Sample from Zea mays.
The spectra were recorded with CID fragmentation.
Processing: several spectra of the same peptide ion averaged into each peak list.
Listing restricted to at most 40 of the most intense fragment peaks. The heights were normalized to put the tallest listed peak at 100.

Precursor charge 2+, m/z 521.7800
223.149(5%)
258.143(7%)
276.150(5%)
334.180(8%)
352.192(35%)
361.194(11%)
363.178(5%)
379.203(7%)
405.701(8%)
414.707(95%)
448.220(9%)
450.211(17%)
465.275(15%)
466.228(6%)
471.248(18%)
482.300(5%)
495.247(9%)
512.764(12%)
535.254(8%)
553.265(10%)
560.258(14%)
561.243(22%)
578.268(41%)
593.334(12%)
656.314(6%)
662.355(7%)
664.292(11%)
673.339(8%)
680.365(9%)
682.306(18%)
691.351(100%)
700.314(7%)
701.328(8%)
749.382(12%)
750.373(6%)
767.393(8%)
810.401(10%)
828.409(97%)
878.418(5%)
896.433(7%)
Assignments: 276.150 = y(2) +EK, 363.178 = y(3) +S, 450.211 = y(4) +S, 578.268 = y(5) +Q, 691.351 = y(6) +L, 828.409 = y(7) +H, 414.707 = y(7)²⁺, 471.248 = y(8)²⁺ +L, 352.192 = b(3) +TLH, 465.275 = b(4) +L, 593.334 = b(5) +Q, 680.365 = b(6) +S, 767.393 = b(7) +S, 896.433 = b(8) +E, 258.143 = y(2)-H2O, 560.258 = y(5)-H2O, 561.243 = y(5)-NH3, 673.339 = y(6)-H2O, 810.401 = y(7)-H2O, 405.701 = y(7)-H2O²⁺, 334.180 = b(3)-H2O, 662.355 = b(6)-H2O, 749.382 = b(7)-H2O, 750.373 = b(7)-NH3, 878.418 = b(8)-H2O, 512.764 = p-H2O²⁺, 379.203 = internal-HLQ, 466.228 = internal-HLQS
Leading candidate: TLHLQSSEK, probability 0.99
Chemical formula: C44H75N13O16
Calculated mass: 1041.5455 Da
Matched intensity: 85%
Bonds covered: 8 of 8